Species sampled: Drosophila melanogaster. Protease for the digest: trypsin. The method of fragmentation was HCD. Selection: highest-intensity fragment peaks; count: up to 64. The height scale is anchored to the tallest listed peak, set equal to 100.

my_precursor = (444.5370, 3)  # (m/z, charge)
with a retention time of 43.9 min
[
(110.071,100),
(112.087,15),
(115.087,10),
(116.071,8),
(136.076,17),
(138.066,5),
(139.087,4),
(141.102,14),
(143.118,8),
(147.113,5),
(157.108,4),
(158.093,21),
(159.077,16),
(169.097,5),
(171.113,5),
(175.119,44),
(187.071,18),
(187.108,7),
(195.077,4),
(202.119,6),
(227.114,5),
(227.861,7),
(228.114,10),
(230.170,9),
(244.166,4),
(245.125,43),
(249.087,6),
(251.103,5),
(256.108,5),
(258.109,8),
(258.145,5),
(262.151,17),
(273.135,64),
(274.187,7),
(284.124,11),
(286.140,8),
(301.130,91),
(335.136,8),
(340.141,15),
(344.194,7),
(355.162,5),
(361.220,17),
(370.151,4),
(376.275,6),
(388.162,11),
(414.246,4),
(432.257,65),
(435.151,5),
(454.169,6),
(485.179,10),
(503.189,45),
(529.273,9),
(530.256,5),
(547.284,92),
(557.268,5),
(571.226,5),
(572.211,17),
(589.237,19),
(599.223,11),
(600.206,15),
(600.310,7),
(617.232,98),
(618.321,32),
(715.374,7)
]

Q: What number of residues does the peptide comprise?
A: It has 12 residues.

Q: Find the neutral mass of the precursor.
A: 1330.589 Da; that is (m/z − 1.00728) times 3.

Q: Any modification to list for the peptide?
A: No, none to report.

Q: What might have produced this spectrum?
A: HYSDNPADAVSR, probability 99%

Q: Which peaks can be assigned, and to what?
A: 110.071 -> imm(H), 617.232 -> b5, 547.284 -> y5, 301.130 -> b2, 432.257 -> y4, 273.135 -> a2, 503.189 -> b4, 175.119 -> y1, 245.125 -> y2-NH3, 618.321 -> y6, 158.093 -> y1-NH3, 589.237 -> a5, 187.071 -> int AD, 361.220 -> y3, 136.076 -> imm(Y), 262.151 -> y2, 159.077 -> int AD-CO, 112.087 -> imm(R-NH3), 600.206 -> b5-NH3, 141.102 -> int PA-CO, 599.223 -> b5-H2O, 284.124 -> int PAD, 388.162 -> b3, 485.179 -> b4-H2O, 529.273 -> y5-H2O, 258.109 -> int ADA, 143.118 -> int AV-CO, 286.140 -> int DAV, 600.310 -> y6-H2O, 344.194 -> y3-NH3, 187.108 -> int VS, 715.374 -> y7, 258.145 -> int AVS, 355.162 -> int PADA, 171.113 -> int AV, 530.256 -> y5-NH3, 169.097 -> int PA, 251.103 -> int YS, 370.151 -> b3-H2O, 157.108 -> y1-H2O, 414.246 -> y4-H2O